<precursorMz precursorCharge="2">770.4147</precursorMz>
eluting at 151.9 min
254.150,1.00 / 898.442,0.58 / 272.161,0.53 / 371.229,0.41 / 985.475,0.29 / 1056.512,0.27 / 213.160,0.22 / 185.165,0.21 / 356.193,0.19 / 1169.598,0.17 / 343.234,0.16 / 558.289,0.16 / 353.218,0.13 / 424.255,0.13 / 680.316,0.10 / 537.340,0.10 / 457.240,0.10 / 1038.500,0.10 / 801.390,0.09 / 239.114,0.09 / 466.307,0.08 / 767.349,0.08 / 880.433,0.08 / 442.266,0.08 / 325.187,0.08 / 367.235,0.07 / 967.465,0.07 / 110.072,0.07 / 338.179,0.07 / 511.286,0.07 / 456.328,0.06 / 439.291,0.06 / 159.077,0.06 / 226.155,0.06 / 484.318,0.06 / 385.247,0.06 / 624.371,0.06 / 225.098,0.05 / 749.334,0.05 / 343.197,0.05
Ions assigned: {"b_3-H2O": 254.150, "y_8": 898.442, "b_3": 272.161, "b_4": 371.229, "y_9": 985.475, "y_10": 1056.512, "IV internal": 213.160, "IV-CO internal": 185.165, "y_3": 356.193, "y_11": 1169.598, "a_4": 343.234, "y_5": 558.289, "b_4-H2O": 353.218, "PGWTTH internal": 680.316, "b_6-H2O": 537.340, "y_4": 457.240, "y_10-H2O": 1038.500, "y_7": 801.390, "TH internal": 239.114, "b_5-H2O": 466.307, "y_8-H2O": 880.433, "y_9-H2O": 967.465, "Imm-H": 110.072, "y_3-H2O": 338.179, "b_2": 159.077, "b_5": 484.318, "b_7-H2O": 624.371, "HS internal": 225.098}
Suggested sequence: GTIVLASPGWTTHSI
Conf.: secure, 99%
Modifications: none; Molecular formula: C70H110N18O21; Monoisotopic mass: 1538.8093 Da; Error: +3.6 ppm; Bonds covered: 10 of 14; Protein: Prostaglandin reductase 1 (PTGR1, Q14914); Organism: Homo sapiens; Measured neutral mass: 1538.815 Da; Order not shown by the fragments: G1-T2, G9-W10, H13-I15

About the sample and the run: Sample: Homo sapiens. The sample: method: Q Exactive, LC-MS/MS. The method of fragmentation was HCD.